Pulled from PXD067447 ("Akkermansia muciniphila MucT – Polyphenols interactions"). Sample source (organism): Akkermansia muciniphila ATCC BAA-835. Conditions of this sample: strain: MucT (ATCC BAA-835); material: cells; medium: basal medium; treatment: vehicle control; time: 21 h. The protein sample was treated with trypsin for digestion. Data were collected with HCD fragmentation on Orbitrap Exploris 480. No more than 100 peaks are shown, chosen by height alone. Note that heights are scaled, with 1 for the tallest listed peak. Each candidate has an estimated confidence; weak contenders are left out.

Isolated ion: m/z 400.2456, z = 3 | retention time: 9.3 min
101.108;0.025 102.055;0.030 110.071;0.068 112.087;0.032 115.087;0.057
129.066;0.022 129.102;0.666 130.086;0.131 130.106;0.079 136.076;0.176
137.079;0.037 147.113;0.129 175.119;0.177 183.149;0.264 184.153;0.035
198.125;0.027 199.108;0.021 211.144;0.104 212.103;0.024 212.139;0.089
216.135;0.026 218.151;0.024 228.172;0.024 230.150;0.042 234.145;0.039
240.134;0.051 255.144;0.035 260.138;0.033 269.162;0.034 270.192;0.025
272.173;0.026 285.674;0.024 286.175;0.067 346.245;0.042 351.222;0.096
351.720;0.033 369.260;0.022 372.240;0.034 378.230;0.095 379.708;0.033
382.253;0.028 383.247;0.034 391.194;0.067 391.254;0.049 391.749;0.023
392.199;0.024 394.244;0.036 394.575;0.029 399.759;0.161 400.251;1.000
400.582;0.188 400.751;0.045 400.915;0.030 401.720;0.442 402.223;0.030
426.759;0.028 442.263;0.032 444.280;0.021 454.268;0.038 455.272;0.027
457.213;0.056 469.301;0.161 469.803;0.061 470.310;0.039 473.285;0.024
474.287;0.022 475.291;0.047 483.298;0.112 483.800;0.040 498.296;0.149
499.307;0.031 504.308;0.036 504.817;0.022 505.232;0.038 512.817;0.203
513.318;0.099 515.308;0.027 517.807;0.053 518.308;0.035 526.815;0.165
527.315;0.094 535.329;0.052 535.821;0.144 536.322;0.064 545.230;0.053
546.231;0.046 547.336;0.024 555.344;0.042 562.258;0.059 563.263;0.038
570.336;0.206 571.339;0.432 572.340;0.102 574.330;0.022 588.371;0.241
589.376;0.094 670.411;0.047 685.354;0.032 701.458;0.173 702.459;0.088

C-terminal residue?
K, that is, lysine.

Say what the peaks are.
129.10 [y1-H2O], 526.82 [b9^2], 130.09 [y1-NH3], 147.11 [y1], 483.30 [b8^2], 351.22 [y6^2], 378.23 [b6^2], 527.32 [b9^2 13C], 130.11 [y1-H2O 13C], 517.81 [b9-H2O^2], 483.80 [b8^2 13C], 234.15 [y2], 394.24 [parent-H2O^3], 518.31 [b9-H2O^2 13C], 351.72 [y6^2 13C], 112.09 [Imm-R-NH3], 102.06 [Imm-E], 394.58 [parent-H2O^3 13C], 426.76 [b7^2], 216.14 [y2-H2O], 270.19 [b2], 101.11 [Imm-K], 369.26 [b3], 444.28 [y4]

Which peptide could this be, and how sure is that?
RIVETRPLSK 99%